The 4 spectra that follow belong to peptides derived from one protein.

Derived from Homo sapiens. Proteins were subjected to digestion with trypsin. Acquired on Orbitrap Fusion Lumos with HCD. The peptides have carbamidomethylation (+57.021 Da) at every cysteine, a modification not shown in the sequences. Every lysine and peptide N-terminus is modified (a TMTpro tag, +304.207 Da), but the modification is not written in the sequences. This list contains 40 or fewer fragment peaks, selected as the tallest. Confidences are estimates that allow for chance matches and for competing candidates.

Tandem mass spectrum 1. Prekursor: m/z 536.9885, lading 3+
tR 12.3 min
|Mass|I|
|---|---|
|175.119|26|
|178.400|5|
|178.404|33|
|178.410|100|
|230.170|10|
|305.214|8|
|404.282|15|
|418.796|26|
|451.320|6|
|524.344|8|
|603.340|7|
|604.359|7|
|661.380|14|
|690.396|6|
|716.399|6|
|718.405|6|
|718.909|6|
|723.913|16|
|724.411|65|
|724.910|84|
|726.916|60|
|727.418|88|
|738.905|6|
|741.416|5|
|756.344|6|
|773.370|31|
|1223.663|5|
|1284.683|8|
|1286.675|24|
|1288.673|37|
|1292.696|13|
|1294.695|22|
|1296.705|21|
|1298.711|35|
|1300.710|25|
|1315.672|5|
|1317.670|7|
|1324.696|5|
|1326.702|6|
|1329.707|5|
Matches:
#1 VKPNCNLR, very strong, 99%
Annotation: 773.370 (y6); 418.796 (b2++); 175.119 (y1); 404.282 (b1); 661.380 (b6++); 305.214 (tag ion); 524.344 (b4++); 603.340 (y7++); 604.359 (b5++); 756.344 (y6-NH3)

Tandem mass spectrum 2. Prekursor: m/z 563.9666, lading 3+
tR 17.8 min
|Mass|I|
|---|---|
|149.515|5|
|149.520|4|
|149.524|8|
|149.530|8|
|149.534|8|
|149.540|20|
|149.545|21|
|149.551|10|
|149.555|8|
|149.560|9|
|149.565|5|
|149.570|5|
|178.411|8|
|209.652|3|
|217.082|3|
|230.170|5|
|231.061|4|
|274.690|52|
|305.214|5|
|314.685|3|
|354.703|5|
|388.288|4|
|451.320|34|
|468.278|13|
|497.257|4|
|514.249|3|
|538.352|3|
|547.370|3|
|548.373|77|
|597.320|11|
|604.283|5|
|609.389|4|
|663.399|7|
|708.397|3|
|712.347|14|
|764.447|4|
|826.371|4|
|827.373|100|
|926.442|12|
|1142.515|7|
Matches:
#1 YEDDVTDPK, very strong, 99%
Annotation: 827.373 (b4); 548.373 (y2); 274.690 (y2++); 451.320 (y1); 712.347 (b3); 468.278 (b1); 926.442 (b5); 597.320 (b2); 663.399 (y3); 1142.515 (b7); 305.214 (tag ion); 764.447 (y4); 231.061 (DD internal); 217.082 (TD internal)

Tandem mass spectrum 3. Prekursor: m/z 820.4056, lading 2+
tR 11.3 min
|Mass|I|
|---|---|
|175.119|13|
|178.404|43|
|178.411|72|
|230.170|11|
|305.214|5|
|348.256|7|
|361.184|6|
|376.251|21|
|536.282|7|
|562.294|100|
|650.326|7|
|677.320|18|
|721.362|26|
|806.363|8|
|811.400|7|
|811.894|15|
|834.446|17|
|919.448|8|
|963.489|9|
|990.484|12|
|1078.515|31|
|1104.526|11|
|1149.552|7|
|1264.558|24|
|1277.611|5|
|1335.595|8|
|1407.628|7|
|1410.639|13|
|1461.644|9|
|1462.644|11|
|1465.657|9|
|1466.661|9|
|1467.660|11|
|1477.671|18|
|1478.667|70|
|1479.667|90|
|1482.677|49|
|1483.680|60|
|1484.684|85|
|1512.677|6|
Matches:
#1 ACNAIEDAQSTR, very strong, 99%
Annotation: 562.294 (y5); 1078.515 (b7); 721.362 (b4); 1264.558 (y11); 376.251 (b1); 677.320 (y6); 834.446 (b5); 811.894 (parent-NH3++); 175.119 (y1); 990.484 (y9); 1104.526 (y10); 963.489 (b6); 919.448 (y8); 806.363 (y7); 650.326 (b3); 811.400 (parent-H2O++); 348.256 (a1); 536.282 (b2); 1149.552 (b8); 1277.611 (b9); 305.214 (tag ion)

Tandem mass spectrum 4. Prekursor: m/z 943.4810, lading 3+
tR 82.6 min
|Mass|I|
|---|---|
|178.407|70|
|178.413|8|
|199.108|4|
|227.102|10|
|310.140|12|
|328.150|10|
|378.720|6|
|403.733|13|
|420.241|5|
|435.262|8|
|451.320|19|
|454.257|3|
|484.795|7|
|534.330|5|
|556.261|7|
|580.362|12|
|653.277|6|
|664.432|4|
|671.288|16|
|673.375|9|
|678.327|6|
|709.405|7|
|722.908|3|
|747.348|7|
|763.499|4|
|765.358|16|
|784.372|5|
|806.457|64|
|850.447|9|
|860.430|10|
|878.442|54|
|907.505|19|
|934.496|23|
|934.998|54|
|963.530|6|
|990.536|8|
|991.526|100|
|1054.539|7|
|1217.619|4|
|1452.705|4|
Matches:
#1 DEESLIPETIDDLM(ox)TPEEK, very strong, 99%
Annotation: 991.526 (b6); 806.457 (y4); 878.442 (b5); 451.320 (y1); 907.505 (y5); 765.358 (b4); 671.288 (PETIDD internal); 403.733 (y4++); 580.362 (y2); 310.140 (PET-H2O internal); 227.102 (PE internal); 328.150 (PET internal); 860.430 (b5-H2O); 850.447 (a5); 990.536 (y6-CH4SO); 709.405 (y3); 1054.539 (y6); 556.261 (PETID internal); 747.348 (b4-H2O); 678.327 (b3); 963.530 (a6); 420.241 (b1); 199.108 (TP internal); 1217.619 (b8); 454.257 (y5++)

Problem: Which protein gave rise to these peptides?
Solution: Intermembrane lipid transfer protein VPS13C (VPS13C, Q709C8).